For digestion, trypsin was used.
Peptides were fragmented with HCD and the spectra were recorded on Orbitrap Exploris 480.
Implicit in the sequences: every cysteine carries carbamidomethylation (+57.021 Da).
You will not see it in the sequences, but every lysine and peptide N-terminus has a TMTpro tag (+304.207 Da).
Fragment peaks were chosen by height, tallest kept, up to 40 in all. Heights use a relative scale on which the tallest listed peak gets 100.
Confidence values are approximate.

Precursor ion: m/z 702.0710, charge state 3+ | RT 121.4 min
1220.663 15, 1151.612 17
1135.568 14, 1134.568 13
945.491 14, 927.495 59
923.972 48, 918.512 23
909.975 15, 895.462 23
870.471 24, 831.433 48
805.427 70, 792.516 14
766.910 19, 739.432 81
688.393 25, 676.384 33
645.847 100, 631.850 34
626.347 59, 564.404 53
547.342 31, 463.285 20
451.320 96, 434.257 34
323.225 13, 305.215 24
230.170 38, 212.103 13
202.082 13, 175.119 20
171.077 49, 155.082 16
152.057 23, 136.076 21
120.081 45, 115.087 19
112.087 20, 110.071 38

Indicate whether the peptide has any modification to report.
No, there is none to report.

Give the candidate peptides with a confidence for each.
SAYLMGLNSADLLK (confidence 99%)

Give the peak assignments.
* 451.320 = y1
* 739.432 = b4
* 626.347 = b3
* 927.495 = b6
* 564.404 = y2
* 870.471 = b5
* 305.215 = tag ion
* 136.076 = Imm-Y
* 463.285 = b2
* 792.516 = y4

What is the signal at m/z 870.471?
The peak at m/z 870.471 is the ion b5, which here means the first 5 residues (SAYLM), charge 1+.

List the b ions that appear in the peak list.
b2, b3, b4, b5 and b6.

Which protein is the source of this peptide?
Myosin-6 (MYH6, P13533), residues 385 to 398; it is shared, with other genes numbering 1.